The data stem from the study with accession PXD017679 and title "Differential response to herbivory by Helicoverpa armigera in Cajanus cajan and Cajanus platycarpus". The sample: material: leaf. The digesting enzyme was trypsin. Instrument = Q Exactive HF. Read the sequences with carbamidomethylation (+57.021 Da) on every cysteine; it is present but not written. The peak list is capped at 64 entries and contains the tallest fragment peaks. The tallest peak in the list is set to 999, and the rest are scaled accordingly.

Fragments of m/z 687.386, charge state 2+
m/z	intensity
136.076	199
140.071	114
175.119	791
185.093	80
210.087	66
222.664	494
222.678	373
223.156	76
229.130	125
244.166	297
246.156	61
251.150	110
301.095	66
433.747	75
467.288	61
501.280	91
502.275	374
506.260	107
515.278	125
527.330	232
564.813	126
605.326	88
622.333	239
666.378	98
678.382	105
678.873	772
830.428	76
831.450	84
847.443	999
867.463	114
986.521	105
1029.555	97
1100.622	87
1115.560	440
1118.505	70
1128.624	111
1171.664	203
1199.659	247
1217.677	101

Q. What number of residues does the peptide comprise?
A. Number of residues: 11.

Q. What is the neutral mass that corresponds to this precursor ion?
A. 1372.757 Da, found by subtracting 1.00728 from the m/z and multiplying the difference by 2.

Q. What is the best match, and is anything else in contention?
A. {"LKERPNQYVAR": "almost certain, 99%"}

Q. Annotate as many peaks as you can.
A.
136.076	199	immonium Y
140.071	114	n/a
175.119	791	y_1
185.093	80	n/a
210.087	66	n/a
222.664	494	n/a
222.678	373	n/a
223.156	76	n/a
229.130	125	y_2-NH3
244.166	297	n/a
246.156	61	y_2
251.150	110	n/a
301.095	66	n/a
433.747	75	b_7++
467.288	61	n/a
501.280	91	n/a
502.275	374	y_8++
506.260	107	n/a
515.278	125	b_8++
527.330	232	b_4
564.813	126	b_9++
605.326	88	n/a
622.333	239	y_10-NH3++
666.378	98	n/a
678.382	105	prec-H2O++
678.873	772	prec-NH3++
830.428	76	n/a
831.450	84	n/a
847.443	999	y_7
867.463	114	n/a
986.521	105	y_8-NH3
1029.555	97	b_8
1100.622	87	a_9
1115.560	440	y_9-NH3
1118.505	70	n/a
1128.624	111	b_9
1171.664	203	a_10
1199.659	247	b_10
1217.677	101	n/a

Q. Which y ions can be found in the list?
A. y1, y2, y7 and y8.

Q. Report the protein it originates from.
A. NAD(P)-binding domain-containing protein (KK1_033582, A0A151RQS3), residues 96 to 106.

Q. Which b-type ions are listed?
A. b4, b7, b8, b9 and b10.